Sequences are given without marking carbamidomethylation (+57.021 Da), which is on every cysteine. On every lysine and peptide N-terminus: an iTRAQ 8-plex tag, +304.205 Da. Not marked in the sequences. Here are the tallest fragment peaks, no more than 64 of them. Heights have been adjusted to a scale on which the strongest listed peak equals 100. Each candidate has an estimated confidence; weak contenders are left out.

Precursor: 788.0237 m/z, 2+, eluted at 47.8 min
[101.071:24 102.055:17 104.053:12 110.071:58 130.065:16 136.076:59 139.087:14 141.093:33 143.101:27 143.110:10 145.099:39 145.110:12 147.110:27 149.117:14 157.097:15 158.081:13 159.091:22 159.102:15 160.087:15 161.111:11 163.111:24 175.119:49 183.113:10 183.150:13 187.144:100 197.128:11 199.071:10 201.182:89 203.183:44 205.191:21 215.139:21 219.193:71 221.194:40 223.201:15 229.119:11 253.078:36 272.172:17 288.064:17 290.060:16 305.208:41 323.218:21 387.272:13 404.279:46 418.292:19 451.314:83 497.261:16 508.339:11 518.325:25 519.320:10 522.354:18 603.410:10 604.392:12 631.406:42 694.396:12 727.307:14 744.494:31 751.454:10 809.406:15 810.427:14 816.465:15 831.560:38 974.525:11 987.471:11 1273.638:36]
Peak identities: y1+ +K 451.314 | y2+ +A 522.354 | y5+ +PVI 831.560 | b1+ +V 404.279 | b2+ +N 518.325 | b3+ +I 631.406 | b4+ +I 744.494 | a3+ 603.410
Call: VNIIPVIAK
Confidence in the match: almost certain
PTMs: only the fixed ones | Formula: C60[13C]14H131N17[15N]2O17 | Calculated mass: 1574.0381 Da | Precursor mass error: -3.3 ppm | Bonds covered: 6 of 8 | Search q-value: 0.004 | Organism: Penaeus vannamei | Measured neutral mass: 1574.033 Da

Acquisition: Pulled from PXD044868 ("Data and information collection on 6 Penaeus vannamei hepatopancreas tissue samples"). In terms of species, the sample is from Penaeus vannamei. Sample details: material: hepatopancreas; treatment: white spot syndrome virus infection; time: 12 h post infection. Proteins were cut into peptides with trypsin. Spectra from Q Exactive HF.